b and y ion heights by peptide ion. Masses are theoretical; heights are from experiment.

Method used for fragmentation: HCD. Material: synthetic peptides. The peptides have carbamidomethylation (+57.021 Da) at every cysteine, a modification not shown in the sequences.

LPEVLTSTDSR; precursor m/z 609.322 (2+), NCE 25
175.119/4 "y1"
211.144/118 "b2"
262.151/336 "y2"
340.187/152 "b3"
377.178/19 "y3"
439.255/249 "b4"
478.226/47 "y4"
504.254/16 "y9(2+)"
552.339/144 "b5"
552.780/1000 "y10(2+)"
565.258/153 "y5"
653.387/59 "b6"
666.305/414 "y6"
779.389/426 "y7"
878.458/206 "y8"
956.494/168 "b9"
1007.500/245 "y9"
1104.553/52 "y10"

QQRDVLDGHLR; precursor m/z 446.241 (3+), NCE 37
175.119/1000 "y1"
213.135/239 "y3(2+)"
241.645/92 "y4(2+)"
288.203/403 "y2"
482.283/728 "y4"
528.253/330 "b4"
597.310/704 "y5"
627.321/227 "b5"
710.394/74 "y6"

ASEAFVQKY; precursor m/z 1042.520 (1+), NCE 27
159.076/33 "b2"
288.119/262 "b3"
310.176/369 "y2"
359.156/531 "b4"
438.235/626 "y3"
506.225/1000 "b5"
537.303/526 "y4"
605.293/720 "b6"
684.372/331 "y5"
733.352/374 "b7"
755.409/263 "y6"
861.446/211 "b8"
884.451/62 "y7"
971.483/59 "y8"

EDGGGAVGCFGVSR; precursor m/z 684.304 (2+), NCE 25
175.119/18 "y1"
245.077/26 "b2"
262.151/108 "y2"
302.098/14 "b3"
359.120/12 "b4"
361.219/22 "y3"
416.141/18 "b5"
418.241/91 "y4"
441.219/15 "y8(2+)"
476.737/9 "y9(2+)"
487.178/110 "b6"
533.759/11 "y11(2+)"
562.269/52 "y12(2+)"
565.309/95 "y5"
586.247/88 "b7"
619.783/7 "y13(2+)"
643.268/12 "b8"
725.340/111 "y6"
782.361/1000 "y7"
803.299/10 "b9"
881.430/425 "y8"
950.367/8 "b10"
952.467/99 "y9"
1007.389/2 "b11"
1009.488/82 "y10"
1066.510/39 "y11"
1106.457/15 "b12"
1123.531/66 "y12"
1193.489/2 "b13"
1238.558/4 "y13"

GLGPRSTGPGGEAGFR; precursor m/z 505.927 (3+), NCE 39
171.113/140 "b2"
175.119/249 "y1"
228.134/27 "b3"
322.187/41 "y2"
379.209/259 "y3"
395.696/114 "y8(2+)"
440.735/10 "b10(2+)"
450.246/682 "y4"
481.288/30 "b5"
568.320/24 "b6"
579.289/146 "y5"
596.297/27 "y12(2+)"
636.310/378 "y6"
644.823/157 "y13(2+)"
669.368/79 "b7"
673.334/875 "y14(2+)"
693.331/1000 "y7"
726.389/644 "b8"
790.384/133 "y8"
847.406/106 "y9"
880.464/49 "b10"
937.485/69 "b11"
948.453/50 "y10"
1035.485/86 "y11"
1066.528/11 "b12"

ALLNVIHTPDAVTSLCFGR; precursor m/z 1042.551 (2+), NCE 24
175.119/51 "y1"
185.128/41 "b2"
298.213/38 "b3"
412.255/94 "b4"
511.324/362 "b5"
539.240/45 "y4"
624.408/176 "b6"
730.851/236 "y13(2+)"
761.467/318 "b7"
787.393/105 "y14(2+)"
836.927/64 "y15(2+)"
840.403/53 "y7"
862.515/717 "b8"
893.949/89 "y16(2+)"
939.472/38 "y8"
950.491/42 "y17(2+)"
1010.509/294 "y9"
1074.594/125 "b10"
1222.589/1000 "y11"
1244.700/50 "b12"
1323.636/439 "y12"
1460.695/573 "y13"
1573.779/194 "y14"
1786.891/40 "y16"

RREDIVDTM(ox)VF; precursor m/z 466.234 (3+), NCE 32
166.086/371 "y1"
221.630/9 "b3(2+)"
265.155/66 "y2"
279.143/280 "b4(2+)"
313.210/15 "b2"
335.685/56 "b5(2+)"
385.219/103 "b6(2+)"
442.252/8 "b3"
442.733/1000 "b7(2+)"
493.257/743 "b8(2+)"
557.279/53 "b4"
566.774/616 "b9(2+)"
616.309/22 "b10(2+)"
670.363/6 "b5"
769.432/7 "b6"
884.458/14 "b7"
985.506/6 "b8"
1132.542/9 "b9"

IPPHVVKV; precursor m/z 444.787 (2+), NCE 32
118.086/400 "y1"
211.144/283 "b2"
246.181/388 "y2"
339.719/198 "y6(2+)"
388.245/892 "y7(2+)"
445.256/1000 "b4"
544.324/206 "b5"
678.430/711 "y6"
775.482/356 "y7"

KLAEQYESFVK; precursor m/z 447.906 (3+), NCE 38
147.113/1000 "y1"
197.128/10 "y3(2+)"
242.186/174 "b2"
246.181/886 "y2"
313.223/426 "b3"
393.250/291 "y3"
442.266/346 "b4"
480.282/845 "y4"
570.325/204 "b5"
609.324/484 "y5"
733.388/44 "b6"
772.388/153 "y6"

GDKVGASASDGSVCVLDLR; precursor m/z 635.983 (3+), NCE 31
173.056/16 "b2"
175.119/104 "y1"
288.203/620 "y2"
301.151/16 "b3"
388.210/84 "y6(2+)"
400.219/67 "b4"
403.230/193 "y3"
457.241/22 "b5"
516.314/418 "y4"
528.278/69 "b6"
615.382/360 "y5"
686.347/101 "b8"
773.379/32 "b9"
775.413/1000 "y6"
874.482/202 "y7"
888.406/58 "b10"
945.427/57 "b11"
961.514/68 "y8"
1018.535/79 "y9"
1032.459/124 "b12"
1131.528/43 "b13"
1133.562/69 "y10"
1220.594/21 "y11"